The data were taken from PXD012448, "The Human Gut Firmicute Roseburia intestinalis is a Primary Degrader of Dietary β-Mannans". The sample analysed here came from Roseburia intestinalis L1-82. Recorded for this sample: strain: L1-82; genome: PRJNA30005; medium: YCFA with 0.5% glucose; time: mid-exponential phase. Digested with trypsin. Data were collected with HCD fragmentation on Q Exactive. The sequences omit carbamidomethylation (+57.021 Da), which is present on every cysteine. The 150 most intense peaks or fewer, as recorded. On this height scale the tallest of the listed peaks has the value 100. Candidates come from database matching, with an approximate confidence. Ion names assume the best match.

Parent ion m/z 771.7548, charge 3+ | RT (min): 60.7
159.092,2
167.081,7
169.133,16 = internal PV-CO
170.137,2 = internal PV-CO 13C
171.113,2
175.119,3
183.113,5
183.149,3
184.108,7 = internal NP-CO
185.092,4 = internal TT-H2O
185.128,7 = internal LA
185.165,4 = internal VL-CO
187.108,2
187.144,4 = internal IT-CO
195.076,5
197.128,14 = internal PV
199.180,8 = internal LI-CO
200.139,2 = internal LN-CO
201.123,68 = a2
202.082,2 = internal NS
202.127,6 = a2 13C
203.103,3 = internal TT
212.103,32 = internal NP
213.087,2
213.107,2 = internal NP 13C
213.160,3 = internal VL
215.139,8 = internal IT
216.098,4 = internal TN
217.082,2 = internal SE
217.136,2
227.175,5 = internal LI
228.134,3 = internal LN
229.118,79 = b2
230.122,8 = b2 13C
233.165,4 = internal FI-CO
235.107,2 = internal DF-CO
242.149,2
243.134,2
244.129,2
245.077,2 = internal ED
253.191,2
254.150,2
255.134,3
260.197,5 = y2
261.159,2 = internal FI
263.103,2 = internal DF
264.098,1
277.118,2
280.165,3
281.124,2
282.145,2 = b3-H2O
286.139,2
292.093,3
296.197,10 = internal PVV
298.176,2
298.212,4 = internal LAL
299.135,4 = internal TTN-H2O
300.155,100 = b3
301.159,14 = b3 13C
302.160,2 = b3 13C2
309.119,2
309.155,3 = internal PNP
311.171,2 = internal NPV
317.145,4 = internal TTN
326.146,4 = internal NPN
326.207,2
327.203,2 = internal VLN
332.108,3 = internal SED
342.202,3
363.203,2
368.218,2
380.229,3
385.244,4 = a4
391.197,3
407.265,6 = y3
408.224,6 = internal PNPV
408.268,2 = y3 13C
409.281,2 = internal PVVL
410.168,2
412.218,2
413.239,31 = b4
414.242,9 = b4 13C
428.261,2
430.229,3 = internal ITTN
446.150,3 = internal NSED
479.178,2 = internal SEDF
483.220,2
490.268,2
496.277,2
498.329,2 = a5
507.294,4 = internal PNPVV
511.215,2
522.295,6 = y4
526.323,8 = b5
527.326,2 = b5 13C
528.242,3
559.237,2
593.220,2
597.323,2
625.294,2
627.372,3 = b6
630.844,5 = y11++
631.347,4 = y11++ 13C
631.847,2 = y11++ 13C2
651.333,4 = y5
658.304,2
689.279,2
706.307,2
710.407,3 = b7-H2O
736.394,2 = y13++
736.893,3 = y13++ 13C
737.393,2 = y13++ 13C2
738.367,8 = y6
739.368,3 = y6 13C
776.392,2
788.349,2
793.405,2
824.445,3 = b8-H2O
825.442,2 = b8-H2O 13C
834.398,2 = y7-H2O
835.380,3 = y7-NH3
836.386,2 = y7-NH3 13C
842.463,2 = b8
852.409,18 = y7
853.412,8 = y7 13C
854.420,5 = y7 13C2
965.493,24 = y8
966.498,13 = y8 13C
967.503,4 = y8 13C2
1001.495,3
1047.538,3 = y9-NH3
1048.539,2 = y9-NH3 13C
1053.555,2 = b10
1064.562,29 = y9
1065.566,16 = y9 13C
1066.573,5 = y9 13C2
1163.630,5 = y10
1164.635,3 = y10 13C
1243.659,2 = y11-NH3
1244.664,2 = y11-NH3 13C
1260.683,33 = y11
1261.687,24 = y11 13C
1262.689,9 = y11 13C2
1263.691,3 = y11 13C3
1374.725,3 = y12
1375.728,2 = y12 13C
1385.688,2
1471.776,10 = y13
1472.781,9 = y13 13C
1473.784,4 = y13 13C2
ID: DLALITTNPNPVVLNSEDFIK
Estimated confidence: 0.99
Modifications: none; Calculated monoisotopic mass: 2312.2264 Da; Error: +7.0 ppm; Residues the ladder does not order: D1-L2, T7-N8, I20-K21